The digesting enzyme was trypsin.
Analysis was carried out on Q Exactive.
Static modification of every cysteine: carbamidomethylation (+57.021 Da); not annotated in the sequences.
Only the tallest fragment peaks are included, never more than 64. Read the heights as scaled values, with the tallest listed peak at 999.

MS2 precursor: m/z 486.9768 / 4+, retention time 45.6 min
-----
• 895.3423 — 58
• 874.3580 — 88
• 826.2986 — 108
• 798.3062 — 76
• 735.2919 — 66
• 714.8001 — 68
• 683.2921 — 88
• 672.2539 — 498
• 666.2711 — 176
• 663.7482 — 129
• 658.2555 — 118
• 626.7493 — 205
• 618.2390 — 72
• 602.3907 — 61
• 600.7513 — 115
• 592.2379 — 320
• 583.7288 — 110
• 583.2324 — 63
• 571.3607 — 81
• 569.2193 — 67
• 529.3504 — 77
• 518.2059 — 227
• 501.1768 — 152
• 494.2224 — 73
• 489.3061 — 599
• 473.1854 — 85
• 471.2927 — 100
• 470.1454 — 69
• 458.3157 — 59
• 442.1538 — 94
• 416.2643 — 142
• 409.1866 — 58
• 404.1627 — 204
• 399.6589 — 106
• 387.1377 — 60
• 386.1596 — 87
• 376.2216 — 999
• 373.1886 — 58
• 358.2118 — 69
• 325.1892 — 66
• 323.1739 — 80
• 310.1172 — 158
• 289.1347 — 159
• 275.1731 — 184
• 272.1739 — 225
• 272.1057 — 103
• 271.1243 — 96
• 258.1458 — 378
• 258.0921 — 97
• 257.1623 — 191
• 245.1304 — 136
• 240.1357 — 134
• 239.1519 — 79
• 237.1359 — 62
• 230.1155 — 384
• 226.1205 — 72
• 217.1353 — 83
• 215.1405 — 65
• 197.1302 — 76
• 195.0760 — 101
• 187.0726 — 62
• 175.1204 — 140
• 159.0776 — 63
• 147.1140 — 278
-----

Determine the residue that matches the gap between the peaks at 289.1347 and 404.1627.
That is a gap of 115.0280, so it matches aspartate (D) (residue mass 115.0269).

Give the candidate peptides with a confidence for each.
CKDNPCVHGDCLITQK
How sure: 99%

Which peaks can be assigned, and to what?
mz,ion
147.1140,y_1
275.1731,y_2
376.2216,y_3
489.3061,y_4
602.3907,y_5
289.1347,b_2
404.1627,b_3
518.2059,b_4
874.3580,b_7
592.2379,b_10^2
672.2539,b_11^2
257.1623,y_2-18
258.1458,y_2-17
358.2118,y_3-18
471.2927,y_4-18
271.1243,b_2-18
272.1057,b_2-17
387.1377,b_3-17
501.1768,b_4-17
583.2324,b_10-18^2
583.7288,b_10-17^2
197.1302,int. IT-18
215.1405,int. IT
230.1155,int. TQ
237.1359,int. VH
258.0921,int. PC
310.1172,int. HGD
409.1866,int. VHGD
470.1454,int. HGDC
494.2224,int. PCVH
666.2711,int. PCVHGD

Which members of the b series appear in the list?
b2, b3, b4, b7, b10 and b11.

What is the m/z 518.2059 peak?
The signal at m/z 518.2059 is annotated b_4: the first 4 residues (CKDN), charge 1+.

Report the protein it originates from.
Factor VII-activating protease (Habp2, Q8K0D2), residues 113 to 128.